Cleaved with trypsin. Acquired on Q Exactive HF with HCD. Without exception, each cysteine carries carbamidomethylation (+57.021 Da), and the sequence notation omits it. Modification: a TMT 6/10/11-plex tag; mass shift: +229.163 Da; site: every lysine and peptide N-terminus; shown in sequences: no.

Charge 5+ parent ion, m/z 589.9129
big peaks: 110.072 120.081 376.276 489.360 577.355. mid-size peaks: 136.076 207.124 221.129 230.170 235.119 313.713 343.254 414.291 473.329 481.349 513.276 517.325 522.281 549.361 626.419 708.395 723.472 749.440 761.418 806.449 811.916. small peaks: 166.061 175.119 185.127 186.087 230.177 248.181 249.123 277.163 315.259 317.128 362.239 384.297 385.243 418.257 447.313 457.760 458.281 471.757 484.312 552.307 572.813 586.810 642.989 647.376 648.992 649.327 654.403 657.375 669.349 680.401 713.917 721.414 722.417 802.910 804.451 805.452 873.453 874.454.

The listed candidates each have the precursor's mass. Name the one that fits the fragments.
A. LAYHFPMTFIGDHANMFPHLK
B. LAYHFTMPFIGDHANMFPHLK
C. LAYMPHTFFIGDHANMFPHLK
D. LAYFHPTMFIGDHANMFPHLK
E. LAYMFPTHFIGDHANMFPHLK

LAYMPHTFFIGDHANMFPHLK, listed as C. b and y ion matches: 12 for A, 12 for B, 16 for C, 12 for D and 13 for E.

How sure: 0.99
What each peak is: 110.072 = Imm-H, 120.081 = Imm-F, 136.076 = Imm-Y, 186.087 = int. AN, 207.124 = int. PH-28, 221.129 = int. TF-28, 230.170 = cleaved tag, 235.119 = int. PH, 249.123 = int. TF, 313.713 = y3(2+), 315.259 = a1, 317.128 = int. ANM, 343.254 = b1, 362.239 = y4(2+), 376.276 = y1, 414.291 = b2, 471.757 = b6(2+), 489.360 = y2, 513.276 = b7-18(2+), 522.281 = b7(2+), 549.361 = a3, 577.355 = b3, 586.810 = b8-18(2+), 626.419 = y3, 648.992 = b15(3+), 649.327 = b15(3+)+i, 669.349 = b9(2+), 680.401 = a4, 708.395 = b4, 723.472 = y4, 802.910 = b12-18(2+), 805.452 = b5, 811.916 = b12(2+)